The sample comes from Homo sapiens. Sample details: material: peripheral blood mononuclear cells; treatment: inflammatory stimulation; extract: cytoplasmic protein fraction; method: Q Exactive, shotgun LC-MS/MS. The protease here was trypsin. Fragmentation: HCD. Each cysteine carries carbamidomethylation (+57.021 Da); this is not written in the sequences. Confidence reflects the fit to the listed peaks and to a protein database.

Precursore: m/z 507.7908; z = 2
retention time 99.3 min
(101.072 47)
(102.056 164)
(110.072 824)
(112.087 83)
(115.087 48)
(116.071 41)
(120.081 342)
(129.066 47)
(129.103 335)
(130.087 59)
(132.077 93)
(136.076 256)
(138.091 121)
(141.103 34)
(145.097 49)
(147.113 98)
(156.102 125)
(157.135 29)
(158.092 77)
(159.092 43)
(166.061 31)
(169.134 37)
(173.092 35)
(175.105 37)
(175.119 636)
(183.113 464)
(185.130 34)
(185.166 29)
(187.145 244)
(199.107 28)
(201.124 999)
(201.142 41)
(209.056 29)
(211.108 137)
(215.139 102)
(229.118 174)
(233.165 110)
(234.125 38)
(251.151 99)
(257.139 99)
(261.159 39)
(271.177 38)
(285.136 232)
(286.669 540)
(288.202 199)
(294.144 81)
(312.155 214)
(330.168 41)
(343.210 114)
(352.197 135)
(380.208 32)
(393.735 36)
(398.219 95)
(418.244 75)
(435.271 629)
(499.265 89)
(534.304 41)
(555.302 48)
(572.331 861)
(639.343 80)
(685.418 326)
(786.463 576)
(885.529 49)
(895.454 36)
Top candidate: EVTLHFLR, probability 99%
Monoisotopic mass: 1013.5658 Da
Precursor mass error: +1.2 ppm
Explained intensity: 77%
Cleavages seen: 7 of 7
From protein: Tyrosine-protein phosphatase non-receptor type 7 (PTPN7, P35236)
Protein positions: 69-76
Neutral mass: 1013.567 Da
Residues whose order the peaks leave open: none
Peak assignments:
mz,ion
175.119,y1
288.202,y2
435.271,y3
572.331,y4
286.669,y4^2+
685.418,y5
343.210,y5^2+
786.463,y6
393.735,y6^2+
885.529,y7
229.118,b2
330.168,b3
158.092,y1-NH3
271.177,y2-NH3
418.244,y3-NH3
555.302,y4-NH3
211.108,b2-H2O
312.155,b3-H2O
102.056,a1
201.124,a2
187.145,internal-TL-CO
215.139,internal-TL
233.165,internal-FL-CO
251.151,internal-LH
257.139,internal-HF-CO
261.159,internal-FL
285.136,internal-HF
352.197,internal-TLH
398.219,internal-LHF
499.265,internal-TLHF
110.072,imm. H
112.087,imm. R-NH3
120.081,imm. F